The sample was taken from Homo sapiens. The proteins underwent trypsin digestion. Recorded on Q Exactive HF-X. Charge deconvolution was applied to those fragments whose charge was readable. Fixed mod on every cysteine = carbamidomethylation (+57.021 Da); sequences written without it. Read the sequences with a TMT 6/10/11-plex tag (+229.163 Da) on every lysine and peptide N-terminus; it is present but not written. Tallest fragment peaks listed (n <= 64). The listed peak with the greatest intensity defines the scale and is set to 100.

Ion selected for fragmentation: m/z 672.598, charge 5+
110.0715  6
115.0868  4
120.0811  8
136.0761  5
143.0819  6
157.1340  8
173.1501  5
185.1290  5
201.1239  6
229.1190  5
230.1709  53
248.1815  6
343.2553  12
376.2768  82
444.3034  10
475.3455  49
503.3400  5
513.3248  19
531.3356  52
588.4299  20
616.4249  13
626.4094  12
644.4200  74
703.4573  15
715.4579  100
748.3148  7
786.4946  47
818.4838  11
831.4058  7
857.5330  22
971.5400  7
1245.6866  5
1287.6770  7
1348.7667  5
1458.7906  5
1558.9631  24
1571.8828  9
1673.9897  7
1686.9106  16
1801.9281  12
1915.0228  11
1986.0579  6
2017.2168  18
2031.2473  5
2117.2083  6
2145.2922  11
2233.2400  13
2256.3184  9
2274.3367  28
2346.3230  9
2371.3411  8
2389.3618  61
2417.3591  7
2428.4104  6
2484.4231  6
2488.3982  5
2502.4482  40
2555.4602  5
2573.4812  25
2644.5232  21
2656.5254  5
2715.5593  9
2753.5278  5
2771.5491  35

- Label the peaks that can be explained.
  y1 at 376.2768; y2 at 475.3455; y3 at 588.4299; y4 at 703.4573; y5 at 818.4838; y10 at 1558.9631; y11 at 1673.9897; y12 at 2031.2473; y13 at 2145.2922; y14 at 2274.3367; y15 at 2389.3618; y16 at 2502.4482; y17 at 2573.4812; y18 at 2644.5232; y19 at 2715.5593; b1 at 343.2553; b2 at 444.3034; b3 at 531.3356; b4 at 644.4200; b5 at 715.4579; b6 at 786.4946; b7 at 857.5330; b17 at 2428.4104; b19 at 2656.5254; b20 at 2771.5491; y14-H2O at 2256.3184; y15-H2O at 2371.3411; y16-H2O at 2484.4231; y17-H2O at 2555.4602; b3-H2O at 513.3248; b4-H2O at 626.4094; b20-H2O at 2753.5278; a3 at 503.3400; a4 at 616.4249; int(AA-CO) at 115.0868; int(AA) at 143.0819; int(LA-CO) at 157.1340; int(LA) at 185.1290; int(SL) at 201.1239; int(LD) at 229.1190; whole tag at 230.1709

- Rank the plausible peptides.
  1) LTSLAAALDENKDGKVNIDDLVK (0.99)